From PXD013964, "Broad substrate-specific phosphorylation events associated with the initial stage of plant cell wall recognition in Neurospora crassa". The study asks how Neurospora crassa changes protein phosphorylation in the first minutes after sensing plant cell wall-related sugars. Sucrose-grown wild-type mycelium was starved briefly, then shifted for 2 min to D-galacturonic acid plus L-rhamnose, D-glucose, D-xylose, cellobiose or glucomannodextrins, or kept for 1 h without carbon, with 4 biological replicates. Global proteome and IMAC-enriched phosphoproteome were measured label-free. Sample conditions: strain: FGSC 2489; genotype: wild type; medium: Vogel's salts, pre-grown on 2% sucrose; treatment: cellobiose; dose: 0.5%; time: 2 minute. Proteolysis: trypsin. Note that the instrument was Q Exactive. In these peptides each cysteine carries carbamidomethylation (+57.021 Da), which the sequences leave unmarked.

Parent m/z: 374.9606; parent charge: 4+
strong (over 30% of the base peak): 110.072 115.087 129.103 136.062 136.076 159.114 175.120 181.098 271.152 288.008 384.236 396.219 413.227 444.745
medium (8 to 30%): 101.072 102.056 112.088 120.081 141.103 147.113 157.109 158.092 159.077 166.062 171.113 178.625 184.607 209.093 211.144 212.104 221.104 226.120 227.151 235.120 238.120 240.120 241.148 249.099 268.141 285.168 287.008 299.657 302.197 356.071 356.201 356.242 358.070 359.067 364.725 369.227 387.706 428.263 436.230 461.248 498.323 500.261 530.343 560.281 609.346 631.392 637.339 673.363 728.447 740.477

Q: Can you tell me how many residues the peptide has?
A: It contains 13 residues.

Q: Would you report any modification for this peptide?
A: The answer is no.

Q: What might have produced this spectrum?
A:
* GGRLPQPHERPPR | 0.99

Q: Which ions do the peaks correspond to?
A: Q immonium = 101.072 | E immonium = 102.056 | H immonium = 110.072 | R-NH3 immonium = 112.088 | y1-H2O = 157.109 | y1-NH3 = 158.092 | y1 = 175.120 | b5++ = 241.148 | b3 = 271.152 | a4 = 356.242 | y3 = 369.227 | b4 = 384.236 | y6-NH3++ = 387.706 | y6++ = 396.219 | b8-H2O++ = 413.227 | y7-NH3++ = 436.230 | y7++ = 444.745 | y8-NH3++ = 500.261 | b6 = 609.346 | y5-NH3 = 637.339

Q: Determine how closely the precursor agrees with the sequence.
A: The calculated m/z is 374.9603, so the error is +0.8 ppm.

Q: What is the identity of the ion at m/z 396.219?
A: Assignment for m/z 396.219: y6++, i.e. the last 6 residues (HERPPR), charge 2+.